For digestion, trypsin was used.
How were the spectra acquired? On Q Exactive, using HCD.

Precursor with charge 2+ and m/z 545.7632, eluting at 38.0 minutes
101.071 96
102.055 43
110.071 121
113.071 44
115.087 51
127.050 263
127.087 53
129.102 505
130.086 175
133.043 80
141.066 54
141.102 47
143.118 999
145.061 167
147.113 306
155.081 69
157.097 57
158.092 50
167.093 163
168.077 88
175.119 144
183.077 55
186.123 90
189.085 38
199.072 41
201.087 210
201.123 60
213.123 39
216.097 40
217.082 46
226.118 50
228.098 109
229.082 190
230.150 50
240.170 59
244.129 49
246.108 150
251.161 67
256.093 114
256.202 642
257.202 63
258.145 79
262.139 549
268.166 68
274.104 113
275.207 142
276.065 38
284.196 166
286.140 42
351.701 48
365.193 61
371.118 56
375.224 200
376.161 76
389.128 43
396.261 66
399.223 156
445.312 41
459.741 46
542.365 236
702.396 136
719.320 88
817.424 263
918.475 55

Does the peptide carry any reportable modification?
Yes, this peptide carries carbamidomethylation on the N-terminus and carbamidomethylation on C4.

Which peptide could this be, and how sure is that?
[Carbamidomethyl]-DTDC[Carbamidomethyl]PGIKK
Confidence in the match: highly likely
Not ruled out: D[Carbamidomethyl]TDC[Carbamidomethyl]PGIKK - less likely

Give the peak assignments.
129.102 (y1-H2O), 130.086 (y1-NH3), 133.043 (immonium C(cam)), 145.061 (a1), 147.113 (y1), 246.108 (a2), 256.093 (b2-H2O), 268.166 (PGI internal), 274.104 (b2), 275.207 (y2), 351.701 (y6(2+)), 371.118 (b3-H2O), 389.128 (b3), 396.261 (PGIK internal), 445.312 (y4), 459.741 (y8(2+)), 542.365 (y5), 702.396 (y6), 817.424 (y7), 918.475 (y8)

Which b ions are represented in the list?
b2 and b3.

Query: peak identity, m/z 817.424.
That's y7 at m/z 817.424, in other words the last 7 residues (DCPGIKK), charge 1+.

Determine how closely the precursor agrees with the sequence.
The theoretical value, m/z 545.7635, yields a relative error of -0.6 ppm.

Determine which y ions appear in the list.
y1, y2, y4, y5, y6, y7 and y8.